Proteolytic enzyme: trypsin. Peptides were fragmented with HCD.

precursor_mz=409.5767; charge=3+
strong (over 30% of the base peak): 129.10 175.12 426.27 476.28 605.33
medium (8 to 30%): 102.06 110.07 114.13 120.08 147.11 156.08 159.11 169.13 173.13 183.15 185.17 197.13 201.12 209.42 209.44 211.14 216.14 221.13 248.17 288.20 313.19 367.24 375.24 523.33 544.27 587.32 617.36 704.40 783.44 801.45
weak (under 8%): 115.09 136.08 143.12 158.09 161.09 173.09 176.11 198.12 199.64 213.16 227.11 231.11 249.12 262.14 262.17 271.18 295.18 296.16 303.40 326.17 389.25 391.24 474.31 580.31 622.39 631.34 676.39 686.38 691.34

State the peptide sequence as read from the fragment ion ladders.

Given a precursor m/z of 409.5767 and a charge of 3+, the neutral mass equals 1225.708 Da.

For the y series, read from the C-terminus and start from water plus a proton (19.018):
y1 175.12: +156.10 = R
y2 288.20: +113.08 = L/I
y3 375.24: +87.04 = S
y4 476.28: +101.04 = T
y5 605.33: +129.05 = E
y6 704.40: +99.07 = V
y7 801.45: +97.05 = P
Taking the last y ion from MH+ leaves 425.27 = a gap that this step does not resolve

We read the b series from the N-terminus, starting from a proton (1.007):
b2 216.14: +215.13 = possibly K + S
b3 313.19: +97.05 = P
b4 426.27: +113.08 = L/I
b5 523.33: +97.06 = P
b6 622.39: +99.06 = V

So far the sequence reads <215.13>PLPVETSLR, with masses in place of the unread parts. Any L could be I.

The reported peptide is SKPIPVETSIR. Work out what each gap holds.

The gap of 215.13 is SK, calculated 215.127.
Total: 1225.703 Da calculated, 1225.708 Da from the precursor.

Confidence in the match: 0.98
Peak identities:
mz,ion
102.06,imm. E
158.09,y1-NH3+
169.13,PV-CO internal
173.13,SI-CO internal
175.12,y1+
183.15,PI-CO internal
197.13,PV internal
198.12,b2-H2O+
201.12,SI internal
211.14,PI internal
216.14,b2+
262.17,b5++
271.18,y2-NH3+
288.20,y2+
295.18,b3-H2O+
296.16,b3-NH3+
313.19,b3+
326.17,PVE internal
375.24,y3+
426.27,b4+
476.28,y4+
523.33,b5+
587.32,y5-H2O+
605.33,y5+
622.39,b6+
686.38,y6-H2O+
704.40,y6+
783.44,y7-H2O+
801.45,y7+